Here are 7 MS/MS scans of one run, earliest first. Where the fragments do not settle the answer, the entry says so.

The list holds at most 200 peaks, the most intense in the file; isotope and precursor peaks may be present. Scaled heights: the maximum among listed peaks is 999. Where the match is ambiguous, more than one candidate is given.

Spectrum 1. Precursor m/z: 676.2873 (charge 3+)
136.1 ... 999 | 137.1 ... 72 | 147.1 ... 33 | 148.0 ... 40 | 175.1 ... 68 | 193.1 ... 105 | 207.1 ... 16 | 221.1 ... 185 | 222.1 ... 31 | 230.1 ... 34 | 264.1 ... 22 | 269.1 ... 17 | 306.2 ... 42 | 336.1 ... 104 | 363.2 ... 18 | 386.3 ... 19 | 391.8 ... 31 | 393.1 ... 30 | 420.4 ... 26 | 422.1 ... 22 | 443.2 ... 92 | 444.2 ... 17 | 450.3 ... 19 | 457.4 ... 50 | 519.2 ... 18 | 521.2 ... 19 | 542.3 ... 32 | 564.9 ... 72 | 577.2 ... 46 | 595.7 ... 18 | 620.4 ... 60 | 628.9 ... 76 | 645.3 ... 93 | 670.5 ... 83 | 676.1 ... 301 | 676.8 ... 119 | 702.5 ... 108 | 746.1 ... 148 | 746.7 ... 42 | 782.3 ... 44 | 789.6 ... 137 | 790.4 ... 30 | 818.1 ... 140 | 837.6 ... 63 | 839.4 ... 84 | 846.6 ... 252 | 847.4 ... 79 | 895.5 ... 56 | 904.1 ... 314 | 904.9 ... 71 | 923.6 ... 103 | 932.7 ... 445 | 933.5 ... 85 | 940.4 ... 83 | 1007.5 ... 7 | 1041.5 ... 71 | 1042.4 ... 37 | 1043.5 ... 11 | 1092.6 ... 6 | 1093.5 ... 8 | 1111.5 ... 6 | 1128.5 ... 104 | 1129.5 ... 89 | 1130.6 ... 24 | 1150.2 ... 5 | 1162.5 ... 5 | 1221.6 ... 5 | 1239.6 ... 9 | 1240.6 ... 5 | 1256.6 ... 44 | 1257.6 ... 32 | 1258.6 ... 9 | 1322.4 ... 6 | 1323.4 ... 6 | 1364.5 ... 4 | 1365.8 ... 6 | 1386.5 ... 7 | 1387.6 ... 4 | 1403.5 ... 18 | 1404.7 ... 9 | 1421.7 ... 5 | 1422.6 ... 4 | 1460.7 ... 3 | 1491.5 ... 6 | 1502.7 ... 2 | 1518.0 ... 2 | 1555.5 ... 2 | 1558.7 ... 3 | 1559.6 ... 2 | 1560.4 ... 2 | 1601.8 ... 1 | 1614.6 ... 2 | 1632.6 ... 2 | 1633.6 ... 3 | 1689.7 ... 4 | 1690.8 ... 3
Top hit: YGDGGSSFQSTTGHCVHMR
Certainty: 90%
Fragment annotation: 136.1 imm Y, 175.1 y1, 193.1 a2, 221.1 b2, 306.2 y2, 336.1 b3, 391.8 y6 2+, 393.1 b4, 420.4 y7 2+, 422.1 a5, 443.2 y3, 444.2 y3 13C, 542.3 y4, 628.9 y11 2+, 645.3 y5, 670.5 precursor-H2O 3+, 702.5 y12 2+, 746.1 y13 2+, 782.3 y6, 789.6 y14 2+, 818.1 y15 2+, 837.6 y16-H2O 2+, 839.4 y7, 846.6 y16 2+, 904.1 y17 2+, 923.6 y18-H2O 2+, 932.7 y18 2+, 940.4 y8, 1041.5 y9, 1042.4 y9 13C, 1128.5 y10, 1129.5 y10 13C, 1256.6 y11, 1257.6 y11 13C

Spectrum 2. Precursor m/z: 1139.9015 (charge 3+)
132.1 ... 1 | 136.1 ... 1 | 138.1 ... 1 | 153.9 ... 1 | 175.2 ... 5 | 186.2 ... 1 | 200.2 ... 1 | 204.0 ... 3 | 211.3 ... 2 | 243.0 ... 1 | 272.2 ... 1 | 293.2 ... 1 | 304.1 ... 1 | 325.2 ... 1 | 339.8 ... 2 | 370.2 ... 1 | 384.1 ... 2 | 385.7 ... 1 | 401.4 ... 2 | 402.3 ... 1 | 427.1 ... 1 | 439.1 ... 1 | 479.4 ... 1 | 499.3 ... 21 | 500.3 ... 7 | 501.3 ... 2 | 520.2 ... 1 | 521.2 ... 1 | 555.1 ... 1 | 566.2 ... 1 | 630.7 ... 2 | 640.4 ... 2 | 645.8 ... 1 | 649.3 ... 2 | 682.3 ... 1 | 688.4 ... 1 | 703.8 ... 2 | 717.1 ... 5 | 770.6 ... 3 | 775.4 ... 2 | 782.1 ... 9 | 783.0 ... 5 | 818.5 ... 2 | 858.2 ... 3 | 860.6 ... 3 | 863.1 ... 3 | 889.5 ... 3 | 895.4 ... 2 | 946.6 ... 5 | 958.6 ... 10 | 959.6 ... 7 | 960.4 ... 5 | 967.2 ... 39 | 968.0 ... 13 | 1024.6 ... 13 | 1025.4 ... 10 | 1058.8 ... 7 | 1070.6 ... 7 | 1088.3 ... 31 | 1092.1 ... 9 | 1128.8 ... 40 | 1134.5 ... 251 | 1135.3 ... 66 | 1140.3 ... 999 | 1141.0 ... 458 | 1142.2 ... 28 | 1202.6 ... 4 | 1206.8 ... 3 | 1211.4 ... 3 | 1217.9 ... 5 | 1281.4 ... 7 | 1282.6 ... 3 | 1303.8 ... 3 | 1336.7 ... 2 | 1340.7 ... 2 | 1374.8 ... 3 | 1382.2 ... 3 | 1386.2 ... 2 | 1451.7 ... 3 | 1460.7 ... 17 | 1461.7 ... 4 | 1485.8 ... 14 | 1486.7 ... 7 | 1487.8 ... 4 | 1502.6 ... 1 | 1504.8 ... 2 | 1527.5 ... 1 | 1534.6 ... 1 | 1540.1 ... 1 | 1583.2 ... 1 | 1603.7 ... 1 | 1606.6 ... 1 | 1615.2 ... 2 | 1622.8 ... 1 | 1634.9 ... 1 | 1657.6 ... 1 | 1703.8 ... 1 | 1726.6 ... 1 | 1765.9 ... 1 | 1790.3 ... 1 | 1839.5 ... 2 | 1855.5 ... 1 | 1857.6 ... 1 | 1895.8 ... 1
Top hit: RVQDLSAGGQGSLTDSGPERRPEGPGAQAPSSPR
Certainty: 60%
Fragment annotation: 499.3 b4, 500.3 b4 13C, 782.1 y15 2+, 967.2 y19 2+, 1088.3 y33 3+, 1128.8 a12, 1460.7 y30 2+, 1485.8 b15, 1486.7 b15 13C

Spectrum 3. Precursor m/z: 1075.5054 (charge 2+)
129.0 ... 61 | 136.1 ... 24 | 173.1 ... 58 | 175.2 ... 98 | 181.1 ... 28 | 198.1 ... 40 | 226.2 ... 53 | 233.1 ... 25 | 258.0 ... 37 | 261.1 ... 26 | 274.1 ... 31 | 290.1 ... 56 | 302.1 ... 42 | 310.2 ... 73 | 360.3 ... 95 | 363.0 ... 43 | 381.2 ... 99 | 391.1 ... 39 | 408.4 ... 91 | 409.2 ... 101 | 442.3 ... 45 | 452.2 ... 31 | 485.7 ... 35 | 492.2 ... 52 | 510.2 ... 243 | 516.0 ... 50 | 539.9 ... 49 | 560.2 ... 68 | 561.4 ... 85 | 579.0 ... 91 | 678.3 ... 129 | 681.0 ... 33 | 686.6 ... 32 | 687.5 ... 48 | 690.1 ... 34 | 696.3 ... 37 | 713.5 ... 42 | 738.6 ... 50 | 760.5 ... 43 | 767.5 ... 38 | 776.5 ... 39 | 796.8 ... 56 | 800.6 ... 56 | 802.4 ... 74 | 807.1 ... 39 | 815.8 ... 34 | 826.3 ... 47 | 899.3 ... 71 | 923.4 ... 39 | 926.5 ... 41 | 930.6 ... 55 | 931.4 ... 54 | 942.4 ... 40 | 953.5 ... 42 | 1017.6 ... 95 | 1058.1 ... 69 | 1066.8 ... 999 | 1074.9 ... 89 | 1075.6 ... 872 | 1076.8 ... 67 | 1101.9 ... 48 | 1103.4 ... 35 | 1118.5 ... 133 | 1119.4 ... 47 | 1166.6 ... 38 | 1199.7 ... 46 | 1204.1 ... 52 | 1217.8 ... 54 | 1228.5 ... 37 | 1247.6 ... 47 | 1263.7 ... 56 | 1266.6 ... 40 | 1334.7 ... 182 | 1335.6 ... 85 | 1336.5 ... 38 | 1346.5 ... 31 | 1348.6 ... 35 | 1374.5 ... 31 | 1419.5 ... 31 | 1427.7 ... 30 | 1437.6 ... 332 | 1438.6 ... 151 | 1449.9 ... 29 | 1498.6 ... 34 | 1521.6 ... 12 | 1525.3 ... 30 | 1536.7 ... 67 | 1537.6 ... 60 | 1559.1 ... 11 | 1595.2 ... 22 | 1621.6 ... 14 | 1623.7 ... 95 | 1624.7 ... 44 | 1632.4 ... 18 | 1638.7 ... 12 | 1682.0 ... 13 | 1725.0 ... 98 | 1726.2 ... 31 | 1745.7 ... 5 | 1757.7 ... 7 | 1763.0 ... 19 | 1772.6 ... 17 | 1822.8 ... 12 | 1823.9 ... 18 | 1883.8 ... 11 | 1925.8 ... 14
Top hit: QPTVTSVCSETSQELAEGQR
Certainty: 90%
Fragment annotation: 175.2 y1, 198.1 a2, 226.2 b2, 310.2 b3-NH3, 360.3 y3, 408.4 b4-H2O, 409.2 b4-NH3, 510.2 b5-NH3, 560.2 y5, 713.5 b7, 802.4 y7, 930.6 y8, 1017.6 y9, 1066.8 precursor-H2O 2+, 1118.5 y10, 1119.4 y10 13C, 1247.6 y11, 1334.7 y12, 1335.6 y12 13C, 1348.6 b13, 1437.6 y13, 1438.6 y13 13C, 1536.7 y14, 1537.6 y14 13C, 1623.7 y15, 1624.7 y15 13C, 1725.0 y16, 1823.9 y17

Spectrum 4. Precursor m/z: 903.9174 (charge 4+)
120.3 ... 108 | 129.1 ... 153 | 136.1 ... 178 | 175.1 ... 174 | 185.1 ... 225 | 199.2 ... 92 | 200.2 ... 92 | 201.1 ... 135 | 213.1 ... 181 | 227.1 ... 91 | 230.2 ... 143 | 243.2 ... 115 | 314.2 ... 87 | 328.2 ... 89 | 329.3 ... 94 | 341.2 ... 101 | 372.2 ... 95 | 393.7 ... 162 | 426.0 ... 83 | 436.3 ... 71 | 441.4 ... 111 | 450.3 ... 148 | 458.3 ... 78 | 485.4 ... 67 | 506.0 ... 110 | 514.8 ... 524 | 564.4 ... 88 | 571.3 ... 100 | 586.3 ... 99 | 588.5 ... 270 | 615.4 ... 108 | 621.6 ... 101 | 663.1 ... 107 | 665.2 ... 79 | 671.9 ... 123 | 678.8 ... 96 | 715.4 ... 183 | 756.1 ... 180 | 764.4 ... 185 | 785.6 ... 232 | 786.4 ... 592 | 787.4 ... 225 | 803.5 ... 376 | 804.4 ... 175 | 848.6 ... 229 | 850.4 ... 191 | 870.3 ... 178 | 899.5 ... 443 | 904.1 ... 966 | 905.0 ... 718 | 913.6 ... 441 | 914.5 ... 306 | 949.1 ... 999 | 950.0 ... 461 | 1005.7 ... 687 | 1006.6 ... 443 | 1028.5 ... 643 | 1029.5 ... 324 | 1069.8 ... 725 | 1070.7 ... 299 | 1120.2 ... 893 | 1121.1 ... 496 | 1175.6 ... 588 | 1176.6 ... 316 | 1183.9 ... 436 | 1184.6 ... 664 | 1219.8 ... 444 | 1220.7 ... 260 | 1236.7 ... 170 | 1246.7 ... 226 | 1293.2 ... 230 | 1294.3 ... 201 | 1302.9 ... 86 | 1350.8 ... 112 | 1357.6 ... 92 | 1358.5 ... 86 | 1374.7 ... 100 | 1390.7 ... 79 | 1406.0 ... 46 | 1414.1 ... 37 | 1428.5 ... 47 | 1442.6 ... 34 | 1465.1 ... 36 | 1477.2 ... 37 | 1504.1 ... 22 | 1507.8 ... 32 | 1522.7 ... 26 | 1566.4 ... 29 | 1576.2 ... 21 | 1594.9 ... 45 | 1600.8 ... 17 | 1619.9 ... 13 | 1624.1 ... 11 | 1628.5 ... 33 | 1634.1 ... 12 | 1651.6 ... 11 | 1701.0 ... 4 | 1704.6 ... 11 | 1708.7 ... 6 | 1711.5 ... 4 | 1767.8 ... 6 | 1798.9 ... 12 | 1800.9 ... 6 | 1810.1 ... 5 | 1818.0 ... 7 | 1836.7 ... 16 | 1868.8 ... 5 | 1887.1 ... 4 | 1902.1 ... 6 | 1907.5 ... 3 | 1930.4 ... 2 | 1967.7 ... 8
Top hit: QRETEAALEFAQTQLAEQGEESRECLTEMER
Certainty: 85%
Fragment annotation: 120.3 imm F, 175.1 y1, 393.7 b7 2+, 441.4 y7 2+ or b8-H2O 2+, 450.3 b8 2+, 506.0 y8 2+ or b9-H2O 2+, 514.8 b9 2+, 564.4 y4, 588.5 b10 2+, 665.2 y5, 715.4 b6, 786.4 b7, 787.4 b7 13C, 850.4 b15-NH3 2+ or b15-H2O 2+, 899.5 b8, 913.6 y15 2+, 949.1 y16 2+, 1005.7 y17 2+, 1028.5 b9, 1029.5 b9 13C, 1069.8 y18 2+, 1120.2 y19 2+, 1175.6 b10, 1176.6 b10 13C, 1183.9 y20 2+, 1219.8 y21 2+, 1246.7 b11, 1293.2 y22 2+ or b23-H2O 2+, 1374.7 b12, 1414.1 y24 2+

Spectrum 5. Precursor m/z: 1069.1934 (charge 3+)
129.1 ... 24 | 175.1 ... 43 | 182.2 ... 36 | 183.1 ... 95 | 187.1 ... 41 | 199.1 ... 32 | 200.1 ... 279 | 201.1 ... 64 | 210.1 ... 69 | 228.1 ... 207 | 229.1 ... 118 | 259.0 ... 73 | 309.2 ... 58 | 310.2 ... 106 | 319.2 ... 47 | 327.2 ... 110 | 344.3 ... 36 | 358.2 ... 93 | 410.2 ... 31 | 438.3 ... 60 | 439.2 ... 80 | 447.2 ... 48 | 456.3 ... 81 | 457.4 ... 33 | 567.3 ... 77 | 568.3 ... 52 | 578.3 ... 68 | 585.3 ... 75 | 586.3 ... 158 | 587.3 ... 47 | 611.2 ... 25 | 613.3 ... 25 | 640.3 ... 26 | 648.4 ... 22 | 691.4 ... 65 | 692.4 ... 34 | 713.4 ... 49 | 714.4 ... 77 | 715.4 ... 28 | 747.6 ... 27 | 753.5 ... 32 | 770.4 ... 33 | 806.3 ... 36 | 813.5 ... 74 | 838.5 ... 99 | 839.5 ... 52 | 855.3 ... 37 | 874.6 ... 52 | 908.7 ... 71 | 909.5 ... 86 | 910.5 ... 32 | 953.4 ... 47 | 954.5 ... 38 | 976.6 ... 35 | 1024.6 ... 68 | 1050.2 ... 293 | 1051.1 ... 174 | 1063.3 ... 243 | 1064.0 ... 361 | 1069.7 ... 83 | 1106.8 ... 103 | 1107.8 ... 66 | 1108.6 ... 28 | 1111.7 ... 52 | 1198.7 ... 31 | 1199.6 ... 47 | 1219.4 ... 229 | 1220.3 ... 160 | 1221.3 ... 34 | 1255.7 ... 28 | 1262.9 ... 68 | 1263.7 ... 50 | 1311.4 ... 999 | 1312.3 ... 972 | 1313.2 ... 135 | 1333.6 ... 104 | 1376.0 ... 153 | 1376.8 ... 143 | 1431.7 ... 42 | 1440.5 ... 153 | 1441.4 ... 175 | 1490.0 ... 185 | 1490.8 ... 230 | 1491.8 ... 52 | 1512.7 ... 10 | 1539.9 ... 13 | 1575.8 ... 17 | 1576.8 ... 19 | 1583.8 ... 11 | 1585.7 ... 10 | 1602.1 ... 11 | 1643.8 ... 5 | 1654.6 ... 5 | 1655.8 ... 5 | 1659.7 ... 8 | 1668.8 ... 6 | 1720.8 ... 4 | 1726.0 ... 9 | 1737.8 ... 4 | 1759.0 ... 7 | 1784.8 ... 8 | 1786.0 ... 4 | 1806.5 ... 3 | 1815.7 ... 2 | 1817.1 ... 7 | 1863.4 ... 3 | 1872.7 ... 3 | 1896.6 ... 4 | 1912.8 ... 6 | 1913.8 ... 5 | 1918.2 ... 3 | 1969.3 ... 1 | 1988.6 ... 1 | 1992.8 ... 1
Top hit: QVVEEPSPQLPADRFSPEFVDFTAQCLR
Certainty: 90%
Fragment annotation: 175.1 y1, 200.1 a2, 210.1 b2-H2O, 228.1 b2, 309.2 b3-H2O, 310.2 b3-NH3, 327.2 b3, 438.3 b4-H2O, 439.2 b4-NH3, 456.3 b4, 457.4 b4 13C, 567.3 b5-H2O, 585.3 b5, 691.4 y6, 692.4 y6 13C, 713.4 y12 2+, 838.5 y7, 839.5 y7 13C, 874.6 y23 3+, 908.7 y15 2+, 953.4 y8, 976.6 b9-H2O, 1050.2 y18 2+, 1063.3 precursor-H2O 3+, 1106.8 y19 2+, 1199.6 y10, 1219.4 y21 2+, 1262.9 y22 2+, 1311.4 y23 2+, 1376.0 y24 2+, 1440.5 y25 2+, 1490.0 y26 2+

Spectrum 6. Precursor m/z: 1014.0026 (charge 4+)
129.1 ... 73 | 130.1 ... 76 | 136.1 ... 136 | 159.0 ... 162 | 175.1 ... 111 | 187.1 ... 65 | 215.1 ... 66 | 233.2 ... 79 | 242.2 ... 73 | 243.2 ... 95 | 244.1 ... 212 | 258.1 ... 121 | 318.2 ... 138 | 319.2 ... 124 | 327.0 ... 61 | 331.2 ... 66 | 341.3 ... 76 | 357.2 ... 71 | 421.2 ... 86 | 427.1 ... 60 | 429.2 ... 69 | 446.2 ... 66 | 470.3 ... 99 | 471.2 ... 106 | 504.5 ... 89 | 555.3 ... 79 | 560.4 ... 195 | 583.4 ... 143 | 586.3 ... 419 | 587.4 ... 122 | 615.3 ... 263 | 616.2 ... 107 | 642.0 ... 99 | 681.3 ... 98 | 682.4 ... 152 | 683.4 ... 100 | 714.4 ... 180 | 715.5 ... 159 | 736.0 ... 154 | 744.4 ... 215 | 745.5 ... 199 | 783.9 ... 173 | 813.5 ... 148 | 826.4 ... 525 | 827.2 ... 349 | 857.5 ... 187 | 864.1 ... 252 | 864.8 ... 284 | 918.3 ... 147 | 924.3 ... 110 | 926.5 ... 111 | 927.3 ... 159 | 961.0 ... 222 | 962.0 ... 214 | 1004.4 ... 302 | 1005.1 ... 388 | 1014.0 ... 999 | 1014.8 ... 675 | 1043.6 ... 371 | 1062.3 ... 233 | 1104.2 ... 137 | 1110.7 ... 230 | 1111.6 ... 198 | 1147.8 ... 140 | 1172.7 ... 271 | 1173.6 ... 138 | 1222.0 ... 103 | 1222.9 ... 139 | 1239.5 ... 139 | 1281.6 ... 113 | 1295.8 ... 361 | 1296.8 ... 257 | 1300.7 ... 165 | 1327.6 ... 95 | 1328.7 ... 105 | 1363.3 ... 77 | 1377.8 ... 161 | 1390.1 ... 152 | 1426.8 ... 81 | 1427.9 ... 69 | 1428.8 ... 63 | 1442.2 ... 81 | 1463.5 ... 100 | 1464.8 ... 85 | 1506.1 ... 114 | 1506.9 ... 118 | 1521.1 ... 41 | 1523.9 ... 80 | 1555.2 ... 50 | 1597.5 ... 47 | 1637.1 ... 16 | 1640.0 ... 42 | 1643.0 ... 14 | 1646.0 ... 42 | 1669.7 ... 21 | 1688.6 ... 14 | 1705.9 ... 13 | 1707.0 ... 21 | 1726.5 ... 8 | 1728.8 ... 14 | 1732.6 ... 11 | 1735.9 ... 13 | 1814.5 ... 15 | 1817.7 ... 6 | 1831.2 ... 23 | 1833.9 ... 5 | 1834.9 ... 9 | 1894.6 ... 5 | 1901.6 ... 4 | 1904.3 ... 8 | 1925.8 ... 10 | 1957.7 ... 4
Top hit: [Gln->pyro-Glu]-QMEGIYADIPVRRPESSAHVQELYQEWLEGINSPK
Certainty: 99%
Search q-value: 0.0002
Fragment annotation: 129.1 y1-H2O, 130.1 y1-NH3, 136.1 imm Y, 159.0 imm W, 215.1 a2, 243.2 b2, 244.1 y2, 331.2 y3, 427.1 y4-H2O, 429.2 b4, 446.2 b8 2+, 615.3 y6, 616.2 y6 13C, 714.4 y18 3+, 744.4 y7, 826.4 b22 3+, 857.5 y8, 864.1 b23 3+, 1004.4 b9 or b26 3+, 1043.6 y9, 1104.2 b28 3+, 1110.7 b20 2+, 1172.7 y10, 1173.6 y10 13C, 1222.9 y21 2+, 1239.5 b22 2+, 1295.8 b23 2+, 1300.7 y11, 1328.7 a12, 1506.1 b26 2+, 1705.9 y14, 1833.9 y15

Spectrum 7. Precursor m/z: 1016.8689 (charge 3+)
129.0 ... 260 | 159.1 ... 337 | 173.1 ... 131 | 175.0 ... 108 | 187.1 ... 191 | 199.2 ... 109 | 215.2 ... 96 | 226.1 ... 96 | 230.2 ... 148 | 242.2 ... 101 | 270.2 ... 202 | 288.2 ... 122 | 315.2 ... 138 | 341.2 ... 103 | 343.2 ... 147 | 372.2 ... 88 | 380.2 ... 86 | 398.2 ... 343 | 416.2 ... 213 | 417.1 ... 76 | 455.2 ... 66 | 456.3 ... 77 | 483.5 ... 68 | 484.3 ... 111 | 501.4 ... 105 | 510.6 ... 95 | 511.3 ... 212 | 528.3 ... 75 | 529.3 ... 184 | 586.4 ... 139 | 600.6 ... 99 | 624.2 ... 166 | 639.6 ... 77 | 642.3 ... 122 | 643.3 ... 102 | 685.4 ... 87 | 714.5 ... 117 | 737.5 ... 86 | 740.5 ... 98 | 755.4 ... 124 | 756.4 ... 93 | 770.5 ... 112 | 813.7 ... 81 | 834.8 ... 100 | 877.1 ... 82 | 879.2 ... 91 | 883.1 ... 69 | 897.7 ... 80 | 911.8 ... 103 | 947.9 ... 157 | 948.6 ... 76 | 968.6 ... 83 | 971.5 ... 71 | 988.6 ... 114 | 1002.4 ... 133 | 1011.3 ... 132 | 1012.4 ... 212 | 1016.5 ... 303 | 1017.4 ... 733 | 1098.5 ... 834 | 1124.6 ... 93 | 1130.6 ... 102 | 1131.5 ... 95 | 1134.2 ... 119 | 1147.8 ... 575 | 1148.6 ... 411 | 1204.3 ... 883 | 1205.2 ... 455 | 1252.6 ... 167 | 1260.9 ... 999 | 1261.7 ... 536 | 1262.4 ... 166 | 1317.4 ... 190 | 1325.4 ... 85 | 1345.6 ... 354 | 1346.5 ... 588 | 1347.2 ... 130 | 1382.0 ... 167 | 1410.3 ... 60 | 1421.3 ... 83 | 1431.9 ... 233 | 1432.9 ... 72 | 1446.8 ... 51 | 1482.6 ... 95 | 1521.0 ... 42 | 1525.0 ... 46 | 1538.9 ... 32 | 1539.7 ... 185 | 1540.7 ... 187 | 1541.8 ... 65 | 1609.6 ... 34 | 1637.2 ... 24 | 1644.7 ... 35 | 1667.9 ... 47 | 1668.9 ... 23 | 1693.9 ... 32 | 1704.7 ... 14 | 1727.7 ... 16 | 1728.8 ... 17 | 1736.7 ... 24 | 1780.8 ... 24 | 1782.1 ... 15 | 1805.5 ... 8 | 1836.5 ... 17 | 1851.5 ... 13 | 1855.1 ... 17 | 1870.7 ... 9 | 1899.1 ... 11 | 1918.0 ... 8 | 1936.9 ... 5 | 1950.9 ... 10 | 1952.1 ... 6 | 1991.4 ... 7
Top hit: SVTAGIIIVGDEILKGHTQDTNTFFLCR
Certainty: 90%
Fragment annotation: 159.1 a2, 175.0 y1, 187.1 b2, 288.2 b3, 341.2 b4-H2O, 343.2 y5 2+, 398.2 b5-H2O, 416.2 b5, 417.1 b5 13C, 456.3 b10 2+, 501.4 y8 2+, 511.3 b6-H2O, 529.3 b6, 642.3 b7, 685.4 y5, 737.5 b8-H2O, 755.4 b8 or b15 2+, 770.5 y13 2+, 834.8 y14 2+ or y22-H2O 3+, 897.7 y24 3+, 947.9 y16 2+, 1012.4 y17 2+, 1098.5 y19 2+, 1147.8 y20 2+, 1204.3 y21 2+, 1260.9 y22 2+, 1317.4 y23 2+, 1345.6 y11, 1431.9 y26 2+, 1482.6 y12, 1538.9 a16, 1539.7 y13, 1540.7 y13 13C, 1667.9 y14, 1668.9 y14 13C, 1780.8 y15

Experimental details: Sampled organism(s): Homo sapiens. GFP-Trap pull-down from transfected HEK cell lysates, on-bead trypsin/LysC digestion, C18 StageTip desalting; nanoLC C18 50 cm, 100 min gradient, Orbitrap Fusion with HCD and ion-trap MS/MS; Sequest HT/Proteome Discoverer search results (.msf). Experimental condition: strain: HEK; material: cell lysate; extract: GFP-Trap immunoprecipitation, on-bead trypsin/LysC digest; time: 2 days after transfection. Enzyme: trypsin. Acquired on Orbitrap Fusion with HCD. Fragment tolerance: 0.5 m/z.